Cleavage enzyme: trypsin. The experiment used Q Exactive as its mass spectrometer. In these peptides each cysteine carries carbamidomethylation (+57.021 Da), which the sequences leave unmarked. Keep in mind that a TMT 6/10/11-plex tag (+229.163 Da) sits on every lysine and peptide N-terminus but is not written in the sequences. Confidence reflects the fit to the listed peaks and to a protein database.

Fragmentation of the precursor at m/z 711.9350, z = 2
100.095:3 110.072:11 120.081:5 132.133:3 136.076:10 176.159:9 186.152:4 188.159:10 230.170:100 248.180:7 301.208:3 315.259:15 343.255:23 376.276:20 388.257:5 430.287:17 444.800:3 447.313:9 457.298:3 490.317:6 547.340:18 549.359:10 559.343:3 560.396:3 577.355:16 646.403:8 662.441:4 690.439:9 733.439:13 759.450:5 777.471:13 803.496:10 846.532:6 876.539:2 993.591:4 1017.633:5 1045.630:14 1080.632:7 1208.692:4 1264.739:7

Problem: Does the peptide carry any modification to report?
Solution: No, none.

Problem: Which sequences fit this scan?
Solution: {"LSFISVGNK": "90%"}

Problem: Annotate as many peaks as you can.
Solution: 120.081 (immonium F), 230.170 (intact tag), 315.259 (a1), 343.255 (b1), 376.276 (y1), 430.287 (b2), 490.317 (y2), 547.340 (y3), 549.359 (a3), 559.343 (b3-H2O), 577.355 (b3), 646.403 (y4), 662.441 (a4), 690.439 (b4), 733.439 (y5), 777.471 (b5), 846.532 (y6), 876.539 (b6), 993.591 (y7), 1080.632 (y8)

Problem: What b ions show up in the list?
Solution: b1, b2, b3, b4, b5 and b6.

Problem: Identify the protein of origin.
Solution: Unconventional myosin-VI (MYO6, Q9UM54), residues 638 to 646.